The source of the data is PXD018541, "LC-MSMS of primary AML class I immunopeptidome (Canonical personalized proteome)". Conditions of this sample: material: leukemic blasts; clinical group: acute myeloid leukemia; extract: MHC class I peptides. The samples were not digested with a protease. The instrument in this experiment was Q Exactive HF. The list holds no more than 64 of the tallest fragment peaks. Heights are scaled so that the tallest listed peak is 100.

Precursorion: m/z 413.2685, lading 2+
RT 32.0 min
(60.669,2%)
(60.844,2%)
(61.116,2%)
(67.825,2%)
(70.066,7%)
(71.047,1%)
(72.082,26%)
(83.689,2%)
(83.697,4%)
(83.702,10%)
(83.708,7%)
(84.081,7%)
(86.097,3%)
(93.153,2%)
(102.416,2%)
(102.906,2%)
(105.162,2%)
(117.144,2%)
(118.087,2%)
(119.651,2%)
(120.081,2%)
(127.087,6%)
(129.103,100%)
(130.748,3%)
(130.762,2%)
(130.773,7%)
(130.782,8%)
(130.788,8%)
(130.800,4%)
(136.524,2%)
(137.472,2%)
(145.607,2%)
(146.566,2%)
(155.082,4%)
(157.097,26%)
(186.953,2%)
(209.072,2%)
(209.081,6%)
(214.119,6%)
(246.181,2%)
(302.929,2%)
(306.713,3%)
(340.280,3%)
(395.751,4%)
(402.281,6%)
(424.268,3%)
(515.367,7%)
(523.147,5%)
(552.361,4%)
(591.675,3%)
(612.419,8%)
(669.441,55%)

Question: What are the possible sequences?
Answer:
1. GVGPIRKV | 99%

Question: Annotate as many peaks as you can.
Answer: 70.066 imm(P) | 72.082 imm(V) | 84.081 imm(K-NH3) | 86.097 imm(L/I) | 118.087 y1 | 127.087 internal-GP-CO | 129.103 a2 | 155.082 internal-GP | 157.097 b2 | 214.119 b3 | 246.181 y2 | 306.713 y5++ | 402.281 y3 | 424.268 internal-GPIR | 515.367 y4 | 612.419 y5 | 669.441 y6